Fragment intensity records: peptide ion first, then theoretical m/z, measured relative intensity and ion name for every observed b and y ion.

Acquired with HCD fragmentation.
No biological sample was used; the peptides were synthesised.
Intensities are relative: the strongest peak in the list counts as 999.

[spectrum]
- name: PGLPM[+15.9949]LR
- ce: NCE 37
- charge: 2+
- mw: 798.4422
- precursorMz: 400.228
Peak m/z;RelativeIntensity;annotation
155.0815;999;b2
175.1190;184;y1
266.6492;51;y4^2
268.1656;71;b3
288.2030;82;y2
435.2384;20;y3
532.2912;255;y4
645.3752;20;y5
702.3967;112;y6

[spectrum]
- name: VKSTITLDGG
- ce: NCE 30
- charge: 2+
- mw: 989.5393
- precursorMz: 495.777
Peak m/z;RelativeIntensity;annotation
133.0608;999;y2
228.1707;260;b2
248.0877;739;y3
315.2027;60;b3
315.6947;80;b6^2
361.1718;130;y4
372.2367;30;b7^2
416.2504;90;b4
429.7502;80;b8^2
446.2427;20;y9^2
458.2609;280;b9^2
462.2195;200;y5
529.3344;370;b5
575.3035;40;y6
630.3821;400;b6
743.4662;200;b7
858.4931;380;b8
891.4782;120;y9

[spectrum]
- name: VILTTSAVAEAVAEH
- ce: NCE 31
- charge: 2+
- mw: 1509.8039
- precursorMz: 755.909
Peak m/z;RelativeIntensity;annotation
156.0768;350;y1
213.1598;999;b2
285.1194;120;y2
326.2438;210;b3
356.1565;330;y3
427.2915;110;b4
455.2249;170;y4
526.2620;200;y5
542.7671;10;y11^2
655.3046;180;y6
686.4083;30;b7
726.3417;440;y7
785.4767;10;b8
825.4101;310;y8
856.5139;10;b9
896.4472;210;y9
983.4792;310;y10
1084.5270;310;y11
1185.5746;340;y12
1298.6587;240;y13

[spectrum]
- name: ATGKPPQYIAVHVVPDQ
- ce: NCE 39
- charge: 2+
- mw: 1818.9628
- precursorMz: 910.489
Peak m/z;RelativeIntensity;annotation
147.0764;400;y1
173.0921;70;b2
230.1135;20;b3
262.1034;619;y2
358.2085;50;b4
359.1561;999;y3
422.2216;40;b8^2
455.2613;140;b5
478.7636;40;b9^2
489.2744;20;y9^2
514.2822;30;b10^2
632.3458;30;b12^2
680.3726;40;b7
694.3519;50;y6
793.4203;20;y7
843.4359;80;b8
956.5200;40;b9
977.5414;100;y9
1027.5571;80;b10
1126.6255;140;b11
1263.6844;50;b12
1362.7528;40;b13
1365.7162;20;y12
1461.8213;20;b14
1462.7689;30;y13

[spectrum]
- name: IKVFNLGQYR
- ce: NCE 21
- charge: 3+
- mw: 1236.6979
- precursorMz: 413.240
Peak m/z;RelativeIntensity;annotation
175.1190;20;y1
233.6241;20;y3^2
242.1863;40;b2
262.1348;50;y4^2
301.6867;50;b5^2
318.6768;80;y5^2
338.1823;180;y2
341.2547;20;b3
358.2287;40;b6^2
375.6983;10;y6^2
386.7394;30;b7^2
466.2408;280;y3
488.3231;20;b4
498.7667;20;y8^2
523.2623;999;y4
562.8142;230;y9^2
602.3661;170;b5
636.3464;110;y5
715.4501;30;b6
750.3893;30;y6
772.4716;30;b7
897.4577;20;y7

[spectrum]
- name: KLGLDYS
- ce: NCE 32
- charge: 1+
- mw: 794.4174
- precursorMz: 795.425
Peak m/z;RelativeIntensity;annotation
242.1863;110;b2
269.1132;300;y2
299.2078;80;b3
384.1401;70;y3
412.2918;380;b4
527.3188;999;b5
554.2457;90;y5
667.3297;120;y6
690.3821;549;b6

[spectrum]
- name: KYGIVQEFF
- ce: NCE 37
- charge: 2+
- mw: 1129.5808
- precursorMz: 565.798
Peak m/z;RelativeIntensity;annotation
166.0863;999;y1
313.1547;350;y2
349.1870;60;b3
462.2711;260;b4
561.3395;380;b5
689.3981;240;b6
818.4407;470;b7
965.5091;70;b8

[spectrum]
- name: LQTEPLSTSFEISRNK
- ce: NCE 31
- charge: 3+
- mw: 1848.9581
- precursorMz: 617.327
Peak m/z;RelativeIntensity;annotation
147.1128;20;y1
242.1499;240;b2
261.1557;20;y2
343.1976;40;b3
417.2568;20;y3
447.2456;30;y7^2
472.2402;10;b4
490.7616;20;y8^2
504.2889;90;y4
541.2855;20;y9^2
584.8015;110;y10^2
617.3729;100;y5
641.3435;50;y11^2
689.8699;999;y12^2
746.4155;100;y6
754.3912;80;y13^2
804.9150;390;y14^2
852.4336;10;b15^2
868.9443;20;y15^2
893.4839;80;y7
980.5160;100;y8
1081.5636;80;y9
1168.5957;150;y10
1281.6797;30;y11
1378.7325;70;y12

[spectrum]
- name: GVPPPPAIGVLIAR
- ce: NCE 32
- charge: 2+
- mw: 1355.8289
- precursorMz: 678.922
Peak m/z;RelativeIntensity;annotation
175.1190;20;y1
254.1499;10;b3
455.2976;100;y9^2
503.8240;749;y10^2
552.3504;549;y11^2
600.8768;999;y12^2
628.4141;40;y6
741.4981;20;y7
812.5353;20;y8
909.5880;130;y9
1006.6407;290;y10
1103.6935;120;y11
1200.7463;20;y12

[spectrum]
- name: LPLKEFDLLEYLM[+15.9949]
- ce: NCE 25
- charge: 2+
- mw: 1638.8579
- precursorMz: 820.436
Peak m/z;RelativeIntensity;annotation
166.0532;999;y1
211.1441;70;b2
279.1373;899;y2
324.2282;40;b3
442.2006;360;y3
452.3231;40;b4
478.7762;20;b8^2
535.3182;50;b9^2
571.2432;120;y4
581.3657;40;b5
599.8395;260;b10^2
681.3712;250;b11^2
684.3273;60;y5
728.4341;50;b6
737.9132;50;b12^2
763.8942;60;y12^2
797.4114;30;y6
843.4611;70;b7
956.5452;130;b8
1069.6292;170;b9
1198.6718;280;b10
1316.6443;10;y10
1361.7351;230;b11
1474.8192;100;b12

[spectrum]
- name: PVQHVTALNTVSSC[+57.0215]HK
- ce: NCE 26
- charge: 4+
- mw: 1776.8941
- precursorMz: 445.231
Peak m/z;RelativeIntensity;annotation
147.1128;30;y1
197.1284;30;b2
231.6266;30;b4^2
281.1608;30;b5^2
284.1717;60;y2
309.6368;80;y5^2
325.1870;30;b3
331.6847;20;b6^2
359.1711;20;y6^2
367.2032;140;b7^2
423.7452;130;b8^2
444.2024;30;y3
462.2459;100;b4
480.7667;350;b9^2
523.2584;50;y9^2
558.7770;40;y10^2
561.3143;60;b5
609.3008;50;y11^2
618.2664;999;y5
662.3621;40;b6
717.3348;70;y6
733.3992;110;b7
818.3825;30;y7
846.4832;120;b8
932.4254;10;y8
960.5261;90;b9

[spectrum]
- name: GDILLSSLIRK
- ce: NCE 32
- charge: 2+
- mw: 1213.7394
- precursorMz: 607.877
Peak m/z;RelativeIntensity;annotation
147.1128;30;y1
173.0557;20;b2
286.1397;729;b3
303.2139;50;y2
352.2267;20;y6^2
399.2238;380;b4
408.7687;70;y7^2
416.2980;60;y3
465.3108;190;y8^2
512.3079;70;b5
521.8528;120;y9^2
529.3820;60;y4
579.3663;20;y10^2
616.4141;220;y5
703.4461;999;y6
816.5302;819;y7
929.6143;290;y8
1042.6982;20;y9
1068.6411;20;b10

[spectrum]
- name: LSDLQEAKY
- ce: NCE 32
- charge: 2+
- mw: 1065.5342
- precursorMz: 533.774
Peak m/z;RelativeIntensity;annotation
182.0812;350;y1
201.1234;529;b2
310.1761;420;y2
316.1503;500;b3
381.2133;250;y3
429.2344;40;b4
510.2558;240;y4
638.3144;270;y5
751.3985;280;y6
866.4254;639;y7
953.4575;999;y8

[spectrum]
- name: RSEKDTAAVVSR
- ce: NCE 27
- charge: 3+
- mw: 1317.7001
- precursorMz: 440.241
Peak m/z;RelativeIntensity;annotation
175.1190;60;y1
230.6475;40;y4^2
244.1404;30;b2
251.1426;10;b4^2
262.1510;130;y2
266.1661;20;y5^2
308.6561;240;b5^2
352.2085;20;y7^2
359.1799;210;b6^2
361.2194;569;y3
373.1830;120;b3
394.6985;210;b7^2
430.2170;180;b8^2
460.2878;719;y4
479.7513;120;b9^2
501.2780;170;b4
529.2855;20;b10^2
531.3250;999;y5
602.3621;380;y6
616.3049;240;b5
703.4097;100;y7
717.3526;40;b6
788.3897;40;b7
818.4366;40;y8
859.4268;40;b8